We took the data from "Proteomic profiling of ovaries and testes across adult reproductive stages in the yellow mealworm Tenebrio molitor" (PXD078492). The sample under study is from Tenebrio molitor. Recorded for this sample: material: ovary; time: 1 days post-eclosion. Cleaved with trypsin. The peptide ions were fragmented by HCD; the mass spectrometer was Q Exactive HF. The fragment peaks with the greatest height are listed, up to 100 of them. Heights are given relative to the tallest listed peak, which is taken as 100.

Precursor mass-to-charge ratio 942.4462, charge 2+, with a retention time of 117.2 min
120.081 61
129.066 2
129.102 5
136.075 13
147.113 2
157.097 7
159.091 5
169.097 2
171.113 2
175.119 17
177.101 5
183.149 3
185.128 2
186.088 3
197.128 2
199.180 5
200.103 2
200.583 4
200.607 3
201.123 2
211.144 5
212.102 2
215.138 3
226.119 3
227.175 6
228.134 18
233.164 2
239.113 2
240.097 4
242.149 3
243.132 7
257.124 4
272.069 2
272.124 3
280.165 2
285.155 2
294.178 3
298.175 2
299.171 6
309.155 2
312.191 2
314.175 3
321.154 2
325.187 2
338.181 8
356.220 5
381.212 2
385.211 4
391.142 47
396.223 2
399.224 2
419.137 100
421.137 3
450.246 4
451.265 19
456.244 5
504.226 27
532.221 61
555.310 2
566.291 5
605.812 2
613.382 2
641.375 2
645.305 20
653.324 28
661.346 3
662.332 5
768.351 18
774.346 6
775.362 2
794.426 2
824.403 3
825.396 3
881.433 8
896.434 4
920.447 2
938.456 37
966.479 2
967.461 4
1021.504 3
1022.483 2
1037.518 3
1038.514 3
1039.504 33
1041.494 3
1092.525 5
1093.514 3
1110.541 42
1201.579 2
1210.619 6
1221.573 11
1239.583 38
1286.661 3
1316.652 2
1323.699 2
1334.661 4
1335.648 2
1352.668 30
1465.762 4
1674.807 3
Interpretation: C(pyrocam)AGFILEATGLDSDLYR
ID confidence: leaning
Other contenders: none found
Fragment annotation: 175.119 = y1 +R | 338.181 = y2 +Y | 451.265 = y3 +L | 566.291 = y4 +D | 653.324 = y5 +S | 768.351 = y6 +D | 881.433 = y7 +L | 938.456 = y8 +G | 1039.504 = y9 +T | 1110.541 = y10 +A | 1239.583 = y11 +E | 1352.668 = y12 +L | 1465.762 = y13 +I | 272.069 = b3 +C(pyrocam)AG | 419.137 = b4 +F | 532.221 = b5 +I | 645.305 = b6 +L | 774.346 = b7 +E | 321.154 = y2-NH3 | 920.447 = y8-H2O | 1022.483 = y9-NH3 | 1092.525 = y10-H2O | 1093.514 = y10-NH3 | 1221.573 = y11-H2O | 1334.661 = y12-H2O | 1335.648 = y12-NH3 | 391.142 = a4 | 504.226 = a5 | 129.066 = AG internal | 171.113 = GL internal | 199.180 = IL-CO internal | 215.138 = LE-CO internal | 227.175 = IL internal | 243.132 = LE internal | 120.081 = Imm-F | 136.075 = Imm-Y